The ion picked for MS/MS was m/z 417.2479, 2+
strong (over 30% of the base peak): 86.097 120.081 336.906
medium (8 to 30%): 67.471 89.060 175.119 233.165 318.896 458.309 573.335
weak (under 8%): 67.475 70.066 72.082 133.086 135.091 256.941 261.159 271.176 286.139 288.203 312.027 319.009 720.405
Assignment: LFDGLLR - secure
Modified residues: none; Elemental formula: C39H64N10O10; Monoisotopic mass: 832.4807 Da; Precursor error: +0.7 ppm; Share of listed intensity explained: 55%; Cleavages seen: 5 of 6; Precursor neutral mass: 832.481 Da
Peak annotations:
ion	m/z
y1 +R	175.12
y2 +L	288.20
y4 +GL	458.31
y5 +D	573.34
y6 +F	720.41
b2 +LF	261.16
y2-17	271.18
a2	233.17
int(DGL)	286.14
Imm-L/I	86.10
Imm-F	120.08

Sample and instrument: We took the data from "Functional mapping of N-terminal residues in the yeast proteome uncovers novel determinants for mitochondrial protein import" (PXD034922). The sample material stems from Saccharomyces cerevisiae. The sample: strain: BY4741; material: cells; genotype: ARD1-protein A tagged; treatment: bait Ard1p (NatA); extract: IgG affinity purification of translating ribosomes (sel-TRAP). Enzyme used for proteolysis: trypsin. Mass spectrometer: Q Exactive. Fragmentation method: HCD.